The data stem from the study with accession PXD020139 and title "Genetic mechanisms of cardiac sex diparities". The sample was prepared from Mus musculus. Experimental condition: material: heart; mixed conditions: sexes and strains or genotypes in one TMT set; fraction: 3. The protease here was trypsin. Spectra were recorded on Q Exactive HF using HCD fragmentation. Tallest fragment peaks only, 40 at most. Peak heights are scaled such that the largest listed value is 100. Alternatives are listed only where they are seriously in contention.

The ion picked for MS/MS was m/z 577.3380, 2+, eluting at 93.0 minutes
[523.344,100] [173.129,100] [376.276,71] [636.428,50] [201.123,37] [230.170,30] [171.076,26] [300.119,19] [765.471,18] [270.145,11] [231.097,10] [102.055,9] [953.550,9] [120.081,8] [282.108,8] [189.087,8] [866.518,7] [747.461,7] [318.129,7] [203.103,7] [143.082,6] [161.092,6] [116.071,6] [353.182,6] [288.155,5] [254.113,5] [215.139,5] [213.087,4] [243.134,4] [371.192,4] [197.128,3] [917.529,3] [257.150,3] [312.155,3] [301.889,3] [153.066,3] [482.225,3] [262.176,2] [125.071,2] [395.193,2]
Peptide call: SLSTELFK[+229.1629]
How sure: possible, 50%
Next best: SLSTEIFK[+229.1629] [possible, 50%]
These differ only by I and L, which have the same mass.
Explained peaks under the best match: y1+ = 376.276 | y2+ = 523.344 | y3+ = 636.428 | y4+ = 765.471 | y5+ = 866.518 | y6+ = 953.550 | b2+ = 201.123 | b3+ = 288.155 | y4-H2O+ = 747.461 | b3-H2O+ = 270.145 | b4-H2O+ = 371.192 | a2+ = 173.129 | int. ST-CO = 161.092 | int. ST-H2O = 171.076 | int. ST = 189.087 | int. TE-CO = 203.103 | int. TE-H2O = 213.087 | int. EL-CO = 215.139 | int. TE = 231.097 | int. EL = 243.134 | int. STE-H2O = 300.119 | int. STE = 318.129 | immonium E = 102.055 | immonium F = 120.081 | whole tag = 230.170